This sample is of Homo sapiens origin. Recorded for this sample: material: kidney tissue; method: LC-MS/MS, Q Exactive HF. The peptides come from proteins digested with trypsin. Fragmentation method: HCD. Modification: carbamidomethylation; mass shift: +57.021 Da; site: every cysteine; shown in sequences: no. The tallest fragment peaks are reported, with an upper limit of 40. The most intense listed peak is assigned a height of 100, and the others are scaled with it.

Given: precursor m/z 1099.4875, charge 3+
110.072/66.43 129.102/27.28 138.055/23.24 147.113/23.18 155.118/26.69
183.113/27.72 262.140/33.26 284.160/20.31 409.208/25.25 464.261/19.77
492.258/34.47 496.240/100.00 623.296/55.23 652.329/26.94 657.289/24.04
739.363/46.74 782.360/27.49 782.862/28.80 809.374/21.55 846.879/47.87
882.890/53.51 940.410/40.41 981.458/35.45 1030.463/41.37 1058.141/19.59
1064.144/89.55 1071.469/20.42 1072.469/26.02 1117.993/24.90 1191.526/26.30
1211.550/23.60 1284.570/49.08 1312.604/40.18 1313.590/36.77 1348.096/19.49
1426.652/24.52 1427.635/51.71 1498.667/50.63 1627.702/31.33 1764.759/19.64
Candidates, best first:
1) [Acetyl]-MTVAHM[Oxidation]WFDNQIHEADTTENQSGVSFDK - 55%
2) [Acetyl]-M[Oxidation]TVAHMWFDNQIHEADTTENQSGVSFDK - 35%
Localization is not certain.
Protein: Sodium/potassium-transporting ATPase subunit alpha-1 (ATP1A1, P05023); Protein positions: 386-413; Species: Homo sapiens; Neutral mass: 3295.441 Da
Marked peaks under the best match:
496.24 → y4
110.07 → imm(H)
882.89 → y16²⁺
1427.64 → y13
1498.67 → y14
1284.57 → y22²⁺
739.36 → y7
1312.60 → y12
981.46 → y9
262.14 → y2
1627.70 → y15
129.10 → y1-H2O
652.33 → y6
1191.53 → y21²⁺
409.21 → y3
1117.99 → y20²⁺
1211.55 → y11
147.11 → y1
1764.76 → y16